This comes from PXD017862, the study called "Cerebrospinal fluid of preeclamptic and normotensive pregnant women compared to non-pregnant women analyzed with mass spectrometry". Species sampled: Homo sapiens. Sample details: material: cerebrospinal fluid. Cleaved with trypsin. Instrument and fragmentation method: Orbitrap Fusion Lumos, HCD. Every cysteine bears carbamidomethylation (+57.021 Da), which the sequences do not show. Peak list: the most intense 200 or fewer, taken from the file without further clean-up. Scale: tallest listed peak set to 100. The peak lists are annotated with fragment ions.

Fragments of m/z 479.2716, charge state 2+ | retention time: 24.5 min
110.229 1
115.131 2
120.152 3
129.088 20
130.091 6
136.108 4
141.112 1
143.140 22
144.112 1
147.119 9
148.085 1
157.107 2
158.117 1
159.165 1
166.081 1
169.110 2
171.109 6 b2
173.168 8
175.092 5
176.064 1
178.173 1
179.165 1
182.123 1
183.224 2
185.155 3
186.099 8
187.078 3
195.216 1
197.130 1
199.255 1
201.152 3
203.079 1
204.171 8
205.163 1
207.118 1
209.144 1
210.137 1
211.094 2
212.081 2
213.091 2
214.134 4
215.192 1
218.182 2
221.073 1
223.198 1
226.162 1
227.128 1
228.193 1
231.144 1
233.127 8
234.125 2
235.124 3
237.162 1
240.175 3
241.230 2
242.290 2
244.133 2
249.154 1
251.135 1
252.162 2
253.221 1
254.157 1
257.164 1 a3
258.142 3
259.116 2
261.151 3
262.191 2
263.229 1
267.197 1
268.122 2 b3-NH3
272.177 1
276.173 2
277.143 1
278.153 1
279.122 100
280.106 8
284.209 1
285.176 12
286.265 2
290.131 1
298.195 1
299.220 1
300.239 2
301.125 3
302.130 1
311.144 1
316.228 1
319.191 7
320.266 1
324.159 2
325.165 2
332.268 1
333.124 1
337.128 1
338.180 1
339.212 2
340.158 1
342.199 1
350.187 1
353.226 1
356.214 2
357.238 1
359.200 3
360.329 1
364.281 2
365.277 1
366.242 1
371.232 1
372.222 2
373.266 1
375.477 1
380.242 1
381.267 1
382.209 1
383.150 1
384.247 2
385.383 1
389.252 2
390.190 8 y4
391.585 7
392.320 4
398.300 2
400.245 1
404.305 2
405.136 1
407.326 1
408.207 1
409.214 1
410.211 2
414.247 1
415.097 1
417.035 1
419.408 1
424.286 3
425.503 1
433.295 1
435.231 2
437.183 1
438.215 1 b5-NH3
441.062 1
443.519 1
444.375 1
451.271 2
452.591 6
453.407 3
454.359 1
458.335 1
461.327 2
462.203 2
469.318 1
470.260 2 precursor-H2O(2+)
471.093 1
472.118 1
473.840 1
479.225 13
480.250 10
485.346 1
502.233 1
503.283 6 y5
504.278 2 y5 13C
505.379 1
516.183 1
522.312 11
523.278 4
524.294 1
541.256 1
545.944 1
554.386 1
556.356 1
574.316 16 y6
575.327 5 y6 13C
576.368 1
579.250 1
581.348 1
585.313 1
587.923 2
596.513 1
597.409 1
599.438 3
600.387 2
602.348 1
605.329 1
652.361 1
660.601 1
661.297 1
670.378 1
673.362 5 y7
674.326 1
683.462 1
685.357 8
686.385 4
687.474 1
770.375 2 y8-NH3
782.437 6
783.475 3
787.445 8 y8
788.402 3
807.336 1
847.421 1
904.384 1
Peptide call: GINVALAN[+0.9840]GK
Certainty: 65%